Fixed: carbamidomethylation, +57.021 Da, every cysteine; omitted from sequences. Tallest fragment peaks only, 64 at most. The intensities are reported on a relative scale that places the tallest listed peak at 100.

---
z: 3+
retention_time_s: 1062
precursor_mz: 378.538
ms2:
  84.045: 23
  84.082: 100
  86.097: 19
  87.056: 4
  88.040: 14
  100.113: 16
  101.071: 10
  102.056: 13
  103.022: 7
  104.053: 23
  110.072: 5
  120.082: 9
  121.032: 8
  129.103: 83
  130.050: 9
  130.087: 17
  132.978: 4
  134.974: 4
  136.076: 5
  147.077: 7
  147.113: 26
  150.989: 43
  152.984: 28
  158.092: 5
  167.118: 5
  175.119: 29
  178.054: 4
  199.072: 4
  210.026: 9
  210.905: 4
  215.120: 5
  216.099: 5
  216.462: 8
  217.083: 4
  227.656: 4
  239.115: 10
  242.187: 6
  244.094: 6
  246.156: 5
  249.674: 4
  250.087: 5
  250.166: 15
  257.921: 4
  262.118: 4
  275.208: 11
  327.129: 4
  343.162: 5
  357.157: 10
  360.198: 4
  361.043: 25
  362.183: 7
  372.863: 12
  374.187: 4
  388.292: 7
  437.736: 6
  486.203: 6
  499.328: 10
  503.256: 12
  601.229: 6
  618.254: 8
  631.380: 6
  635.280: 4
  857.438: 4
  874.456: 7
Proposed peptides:
- KMNEDQLKK (99%)
PTMs: none
Bond coverage: 8 of 8
Protein: Uncharacterized protein (Esi_0283_0013, D8LK88)
Residues: 837-845
Species: Ectocarpus siliculosus
Marked peaks: immonium E-H2O at 84.045, immonium K-NH3 at 84.082, immonium L/I at 86.097, immonium N at 87.056, immonium D at 88.040, immonium Q at 101.071, immonium E at 102.056, immonium M at 104.053, y1-H2O at 129.103, y1-NH3 at 130.087, y1 at 147.113, y4-NH3++ at 250.166, y2 at 275.208, b3-NH3 at 357.157, parent-NH3+++ at 372.863, b3 at 374.187, y3 at 388.292, y7++ at 437.736, b4-NH3 at 486.203, y4-NH3 at 499.328, y8++ at 503.256, b5-NH3 at 601.229, b5 at 618.254, y5 at 631.380, y7-NH3 at 857.438, y7 at 874.456

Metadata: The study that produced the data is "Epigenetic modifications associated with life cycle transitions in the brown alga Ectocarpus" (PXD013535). Sample organism: Ectocarpus siliculosus. The protease used was trypsin. Peptides were fragmented with HCD and the spectra were recorded on Q Exactive HF-X.